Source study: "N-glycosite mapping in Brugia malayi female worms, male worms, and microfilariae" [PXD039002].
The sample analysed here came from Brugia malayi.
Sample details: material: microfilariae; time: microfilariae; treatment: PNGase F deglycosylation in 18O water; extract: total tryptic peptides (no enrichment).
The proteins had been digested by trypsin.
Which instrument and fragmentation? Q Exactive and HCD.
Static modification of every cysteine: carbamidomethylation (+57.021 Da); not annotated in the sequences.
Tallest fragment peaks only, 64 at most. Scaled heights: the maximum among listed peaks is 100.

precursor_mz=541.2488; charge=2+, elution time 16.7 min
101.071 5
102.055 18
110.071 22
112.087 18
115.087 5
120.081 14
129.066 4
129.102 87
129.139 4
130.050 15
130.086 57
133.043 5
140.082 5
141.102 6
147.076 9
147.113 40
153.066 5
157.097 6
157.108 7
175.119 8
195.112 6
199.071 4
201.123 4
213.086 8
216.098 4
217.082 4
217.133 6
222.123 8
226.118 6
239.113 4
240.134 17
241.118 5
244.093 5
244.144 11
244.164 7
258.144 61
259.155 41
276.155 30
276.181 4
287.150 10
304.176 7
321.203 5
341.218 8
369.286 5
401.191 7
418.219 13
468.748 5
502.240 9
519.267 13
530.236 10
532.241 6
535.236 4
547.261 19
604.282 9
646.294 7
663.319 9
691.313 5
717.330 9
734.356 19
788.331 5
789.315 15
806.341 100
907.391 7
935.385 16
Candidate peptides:
  RFNEGSDEK	near certain
Modified residues: none | Calculated monoisotopic mass: 1080.4836 Da | Matched intensity: 66% | Bonds covered: 7 of 8 | Species: Brugia malayi | Residues the ladder does not order: R1-F2
Annotation:
101.071 5 unknown
102.055 18 immonium E
110.071 22 unknown
112.087 18 immonium R-NH3
115.087 5 unknown
120.081 14 immonium F
129.066 4 unknown
129.102 87 y1-H2O
129.139 4 unknown
130.050 15 unknown
130.086 57 y1-NH3
133.043 5 unknown
140.082 5 unknown
141.102 6 unknown
147.076 9 unknown
147.113 40 y1
153.066 5 unknown
157.097 6 unknown
157.108 7 unknown
175.119 8 unknown
195.112 6 unknown
199.071 4 unknown
201.123 4 unknown
213.086 8 unknown
216.098 4 int. NE-CO
217.082 4 unknown
217.133 6 unknown
222.123 8 unknown
226.118 6 unknown
239.113 4 unknown
240.134 17 unknown
241.118 5 unknown
244.093 5 int. NE
244.144 11 unknown
244.164 7 unknown
258.144 61 y2-H2O
259.155 41 unknown
276.155 30 y2
276.181 4 a2
287.150 10 b2-NH3
304.176 7 b2
321.203 5 unknown
341.218 8 unknown
369.286 5 unknown
401.191 7 b3-NH3
418.219 13 b3
468.748 5 unknown
502.240 9 unknown
519.267 13 a4
530.236 10 b4-NH3
532.241 6 precursor-H2O^2
535.236 4 y5
547.261 19 b4
604.282 9 b5
646.294 7 unknown
663.319 9 a6
691.313 5 b6
717.330 9 unknown
734.356 19 unknown
788.331 5 b7-H2O
789.315 15 b7-NH3
806.341 100 b7
907.391 7 a8
935.385 16 b8